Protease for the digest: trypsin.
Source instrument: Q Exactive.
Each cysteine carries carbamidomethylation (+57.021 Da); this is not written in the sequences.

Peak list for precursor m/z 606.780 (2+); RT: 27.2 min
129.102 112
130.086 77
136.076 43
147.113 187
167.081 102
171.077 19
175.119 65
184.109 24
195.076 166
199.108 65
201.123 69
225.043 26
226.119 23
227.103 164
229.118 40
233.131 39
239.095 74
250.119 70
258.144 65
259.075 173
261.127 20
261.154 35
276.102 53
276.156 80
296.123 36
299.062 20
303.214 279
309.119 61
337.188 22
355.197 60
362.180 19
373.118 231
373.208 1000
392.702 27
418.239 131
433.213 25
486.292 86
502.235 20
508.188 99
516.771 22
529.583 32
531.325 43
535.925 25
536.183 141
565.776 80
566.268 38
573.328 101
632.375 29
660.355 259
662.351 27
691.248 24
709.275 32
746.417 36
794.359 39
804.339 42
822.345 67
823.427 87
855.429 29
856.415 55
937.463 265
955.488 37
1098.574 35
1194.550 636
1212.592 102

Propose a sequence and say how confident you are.
QM(+15.99)NYSSLPEK (high)

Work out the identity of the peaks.
- y1, 147.113
- y2, 276.156
- y3, 373.208
- y4, 486.292
- y5, 573.328
- y6, 660.355
- y7, 823.427
- y8, 937.463
- b2, 276.102
- y1-H2O, 129.102
- y1-NH3, 130.086
- y2-H2O, 258.144
- y3-H2O, 355.197
- b2-NH3, 259.075
- b3-NH3, 373.118
- b4-NH3, 536.183
- b7-H2O, 822.345
- int PE-CO, 199.108
- int SL, 201.123
- int PE, 227.103
- imm. Y, 136.076

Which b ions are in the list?
b2.

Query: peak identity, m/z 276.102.
Identity of m/z 276.102: b2 - the first 2 residues (QM), charge 1+.